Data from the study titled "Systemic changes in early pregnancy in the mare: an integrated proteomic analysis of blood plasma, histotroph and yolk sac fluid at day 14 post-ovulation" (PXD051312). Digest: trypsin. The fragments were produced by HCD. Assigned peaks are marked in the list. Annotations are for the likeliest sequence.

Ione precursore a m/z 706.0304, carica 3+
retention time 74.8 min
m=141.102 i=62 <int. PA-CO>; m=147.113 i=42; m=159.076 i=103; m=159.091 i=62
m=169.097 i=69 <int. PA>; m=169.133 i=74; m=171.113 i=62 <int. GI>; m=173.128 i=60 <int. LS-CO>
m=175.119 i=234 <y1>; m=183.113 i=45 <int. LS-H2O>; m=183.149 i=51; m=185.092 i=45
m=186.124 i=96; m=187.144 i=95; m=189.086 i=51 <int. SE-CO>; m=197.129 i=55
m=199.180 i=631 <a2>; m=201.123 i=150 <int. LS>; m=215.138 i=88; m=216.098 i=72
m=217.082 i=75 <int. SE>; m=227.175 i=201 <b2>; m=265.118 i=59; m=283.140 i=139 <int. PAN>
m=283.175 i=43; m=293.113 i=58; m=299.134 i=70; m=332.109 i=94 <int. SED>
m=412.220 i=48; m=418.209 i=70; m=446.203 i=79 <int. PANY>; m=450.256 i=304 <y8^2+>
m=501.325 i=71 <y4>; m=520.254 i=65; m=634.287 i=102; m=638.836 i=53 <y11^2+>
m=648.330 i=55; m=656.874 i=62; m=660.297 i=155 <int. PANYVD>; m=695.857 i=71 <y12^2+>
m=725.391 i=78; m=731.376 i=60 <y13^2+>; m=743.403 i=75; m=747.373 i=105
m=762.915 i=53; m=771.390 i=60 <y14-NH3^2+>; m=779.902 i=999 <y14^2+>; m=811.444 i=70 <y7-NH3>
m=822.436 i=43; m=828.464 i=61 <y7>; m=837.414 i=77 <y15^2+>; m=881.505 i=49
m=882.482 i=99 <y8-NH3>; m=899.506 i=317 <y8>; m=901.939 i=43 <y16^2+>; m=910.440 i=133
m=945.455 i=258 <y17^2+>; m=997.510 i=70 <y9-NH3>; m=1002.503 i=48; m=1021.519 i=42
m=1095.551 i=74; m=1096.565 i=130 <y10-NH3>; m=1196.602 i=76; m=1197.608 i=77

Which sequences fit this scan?
LLSEDPANYVDAPTEGIRR
How sure: near certain

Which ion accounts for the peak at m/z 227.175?
The ion b2 gives the peak at m/z 227.175; it corresponds to the first 2 residues (LL), charge 1+.

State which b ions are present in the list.
b2.

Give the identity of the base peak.
The peak at m/z 779.902 is y14^2+: the last 14 residues (PANYVDAPTEGIRR), charge 2+.

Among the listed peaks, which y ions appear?
y1, y4, y7, y8, y11, y12, y13, y14, y15, y16 and y17.